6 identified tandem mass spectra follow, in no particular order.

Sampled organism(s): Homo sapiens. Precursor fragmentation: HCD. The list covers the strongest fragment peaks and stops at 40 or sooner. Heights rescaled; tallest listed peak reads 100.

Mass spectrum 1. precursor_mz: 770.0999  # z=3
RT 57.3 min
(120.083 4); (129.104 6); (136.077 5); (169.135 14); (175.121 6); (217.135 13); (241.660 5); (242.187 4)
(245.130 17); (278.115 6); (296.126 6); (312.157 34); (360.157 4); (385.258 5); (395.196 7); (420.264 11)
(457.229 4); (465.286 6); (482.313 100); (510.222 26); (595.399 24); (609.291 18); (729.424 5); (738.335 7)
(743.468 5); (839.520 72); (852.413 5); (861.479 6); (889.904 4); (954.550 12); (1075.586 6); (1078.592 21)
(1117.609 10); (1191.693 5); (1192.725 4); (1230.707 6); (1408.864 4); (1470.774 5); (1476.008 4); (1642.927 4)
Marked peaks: y1 +R = 175.121, y3 +PL = 385.258, y4 +P = 482.313, y4++ = 241.660, y5 +L = 595.399, y7 +PF = 839.520, y7++ = 420.264, y8 +D = 954.550, y9 +Y = 1117.609, y10 +L = 1230.707, y4-NH3 = 465.286, internal PF-CO = 217.135, internal LK = 242.187, internal PF = 245.130, internal DPF = 360.157, imm F = 120.083, imm Y = 136.077
Shortlist:
1. (ac)-PVDVELKRVLYDPFLPPLR	fairly confident, 90%
Modifications: acetylation on the N-terminus; Formula: C110H174N26O28; Measured neutral mass: 2307.278 Da; Residues the ladder does not order: P1-V9, P13-F14, P17-L18

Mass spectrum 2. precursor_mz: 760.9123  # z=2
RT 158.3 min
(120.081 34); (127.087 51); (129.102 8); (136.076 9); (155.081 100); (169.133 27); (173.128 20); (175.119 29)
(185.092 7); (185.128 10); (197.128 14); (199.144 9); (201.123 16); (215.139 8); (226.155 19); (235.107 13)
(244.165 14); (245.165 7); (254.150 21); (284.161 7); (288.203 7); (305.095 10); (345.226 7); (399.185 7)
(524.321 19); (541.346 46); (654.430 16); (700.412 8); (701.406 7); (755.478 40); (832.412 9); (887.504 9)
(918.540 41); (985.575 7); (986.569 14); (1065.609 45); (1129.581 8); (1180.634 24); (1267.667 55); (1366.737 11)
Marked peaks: y1 +R = 175.119, y2 +I = 288.203, y3 +G = 345.226, y5 +PV = 541.346, y6 +L = 654.430, y7 +T = 755.478, y8 +Y = 918.540, y9 +F = 1065.609, y10 +D = 1180.634, y11 +S = 1267.667, y12 +V = 1366.737, b2 +GP = 155.081, b3 +V = 254.150, y5-NH3 = 524.321, a2 = 127.087, a3 = 226.155, internal PV-CO = 169.133, internal PV = 197.128, internal TL = 215.139, internal PVS = 284.161, internal PVSD = 399.185, imm F = 120.081, imm Y = 136.076
Shortlist:
1. GPVSDFYTLPVGIR	confident, 99%
Modifications: none; Formula: C71H109N17O20; Measured neutral mass: 1519.810 Da; Residues the ladder does not order: G1-P2, P10-V11

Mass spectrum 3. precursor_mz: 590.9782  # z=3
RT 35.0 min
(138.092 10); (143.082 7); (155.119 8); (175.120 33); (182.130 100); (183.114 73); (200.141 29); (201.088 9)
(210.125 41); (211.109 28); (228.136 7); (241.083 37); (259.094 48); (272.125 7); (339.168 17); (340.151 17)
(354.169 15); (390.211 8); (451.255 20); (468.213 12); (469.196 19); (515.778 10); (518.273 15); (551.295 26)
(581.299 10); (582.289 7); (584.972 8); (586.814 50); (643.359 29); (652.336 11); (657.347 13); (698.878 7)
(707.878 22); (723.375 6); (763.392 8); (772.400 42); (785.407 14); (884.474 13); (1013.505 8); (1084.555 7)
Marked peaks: y7++ = 451.255, y8++ +E = 515.778, y9++ +A = 551.295, y10++ +A = 586.814, y11++ +L = 643.359, y12++ +E = 707.878, y13++ +E = 772.400, b2 +QV = 228.136, y6-NH3 = 785.407, y7-NH3 = 884.474, y8-NH3 = 1013.505, y9-NH3 = 1084.555, y12-H2O++ = 698.878, y13-H2O++ = 763.392, b2-H2O = 210.125, b2-NH3 = 211.109, b3-H2O = 339.168, b3-NH3 = 340.151, b4-H2O = 468.213, b4-NH3 = 469.196, b5-H2O = 581.299, b6-H2O = 652.336, b7-H2O = 723.375, a2 = 200.141, parent-H2O+++ = 584.972
Shortlist:
1. QVEELAAEVQRLRTE	fairly confident, 90%
Modifications: none; Formula: C74H127N23O27; Measured neutral mass: 1769.913 Da; Residues the ladder does not order: Q1-V2, V9-E15

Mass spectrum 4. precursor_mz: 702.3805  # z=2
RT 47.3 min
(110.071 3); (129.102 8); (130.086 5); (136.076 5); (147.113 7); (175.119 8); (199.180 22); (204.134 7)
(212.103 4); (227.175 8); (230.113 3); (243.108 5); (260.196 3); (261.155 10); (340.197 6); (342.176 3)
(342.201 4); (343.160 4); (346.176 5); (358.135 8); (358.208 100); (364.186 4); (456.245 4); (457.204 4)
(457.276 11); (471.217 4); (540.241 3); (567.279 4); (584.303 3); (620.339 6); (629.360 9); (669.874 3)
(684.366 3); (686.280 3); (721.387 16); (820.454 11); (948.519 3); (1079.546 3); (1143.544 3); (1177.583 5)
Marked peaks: y1 +K = 147.113, y2 +G = 204.134, y3 +G = 261.155, y4 +P = 358.208, y5 +V = 457.276, y6 +Y = 620.339, y7 +T = 721.387, y8 +V = 820.454, y9 +Q = 948.519, y11 +DN = 1177.583, b2 +IL = 227.175, b3 +D = 342.201, b4 +N = 456.245, b5 +Q = 584.303, y1-H2O = 129.102, y1-NH3 = 130.086, y4-H2O = 340.197, b5-NH3 = 567.279, a2 = 199.180, internal PGG = 212.103, internal NQ = 243.108, internal NQV = 342.176, internal LDN = 343.160, internal VTY-H2O = 346.176, internal DNQ = 358.135, internal VTY = 364.186, internal DNQV = 457.204, internal LDNQ = 471.217, imm Y = 136.076
Shortlist:
1. ILDNQVTYVPGGK	confident, 99%
Modifications: none; Formula: C63H102N16O20; Measured neutral mass: 1402.746 Da; Residues the ladder does not order: none

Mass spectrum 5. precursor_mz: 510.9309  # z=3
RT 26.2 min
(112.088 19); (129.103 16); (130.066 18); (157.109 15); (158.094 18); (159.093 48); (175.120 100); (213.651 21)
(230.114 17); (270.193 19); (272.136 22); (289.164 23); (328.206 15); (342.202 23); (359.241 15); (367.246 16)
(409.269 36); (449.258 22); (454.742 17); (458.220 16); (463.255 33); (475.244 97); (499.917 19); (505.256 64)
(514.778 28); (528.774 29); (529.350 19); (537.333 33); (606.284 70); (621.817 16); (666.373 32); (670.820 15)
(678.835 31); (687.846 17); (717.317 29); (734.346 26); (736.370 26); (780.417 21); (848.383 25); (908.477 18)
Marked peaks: y1 +R = 175.120, y2 +N = 289.164, y3 +W = 475.244, y4 +M = 606.284, y5 +Q = 734.346, y6 +N = 848.383, y10++ = 687.846, b2 +RL = 270.193, b3++ +R = 213.651, b5++ +QE = 342.202, b7++ +NQ = 463.255, b8++ +M = 528.774, b9++ +W = 621.817, b10++ +N = 678.835, y1-H2O = 157.109, y1-NH3 = 158.094, y2-NH3 = 272.136, y3-NH3 = 458.220, y5-NH3 = 717.317, b3-NH3 = 409.269, b4-NH3 = 537.333, b5-NH3 = 666.373, b6-NH3 = 780.417, b7-NH3 = 908.477, b7-NH3++ = 454.742, parent-NH3+++ = 505.256, imm R-NH3 = 112.088, imm W = 159.093
Shortlist:
1. RLRQENQMWNR	confident, 99%
Modifications: none; Formula: C63H103N25O18S; Measured neutral mass: 1529.771 Da; Residues the ladder does not order: Q4-E5

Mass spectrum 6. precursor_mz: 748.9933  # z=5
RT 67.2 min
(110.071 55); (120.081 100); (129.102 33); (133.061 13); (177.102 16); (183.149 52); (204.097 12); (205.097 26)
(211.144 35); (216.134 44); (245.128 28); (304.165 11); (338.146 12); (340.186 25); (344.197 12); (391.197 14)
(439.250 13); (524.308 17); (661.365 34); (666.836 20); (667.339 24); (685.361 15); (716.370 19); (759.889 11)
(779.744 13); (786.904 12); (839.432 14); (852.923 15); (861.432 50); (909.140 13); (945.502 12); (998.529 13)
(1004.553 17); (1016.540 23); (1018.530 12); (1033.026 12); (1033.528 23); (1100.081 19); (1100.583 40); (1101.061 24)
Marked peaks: y1 +N = 133.061, y2 +A = 204.097, y16++ = 861.432, y19++ +PFV = 1033.026, y25+++ = 909.140, b2 +FG = 205.097, b3 +V = 304.165, b4 +S = 391.197, b9 = 945.502, b10 +A = 1016.540, y16-NH3++ = 852.923, b10-H2O = 998.529, a2 = 177.102, internal PL-CO = 183.149, internal PL = 211.144, internal SK = 216.134, internal PF = 245.128, internal AEH = 338.146, internal PLE = 340.186, internal PFV = 344.197, internal PIIAE = 524.308, internal PIIAEH = 661.365, imm H = 110.071, imm F = 120.081, y19++ isotope = 1033.528
Shortlist:
1. FGVSKPLESAPIIAEHPFVPPSAPTRPEVYHVSAN	fairly confident, 90%
Modifications: none; Formula: C173H262N44O49; Measured neutral mass: 3739.930 Da; Residues the ladder does not order: F1-G2, K5-S9, P11-H16, P17-V19, P20-S33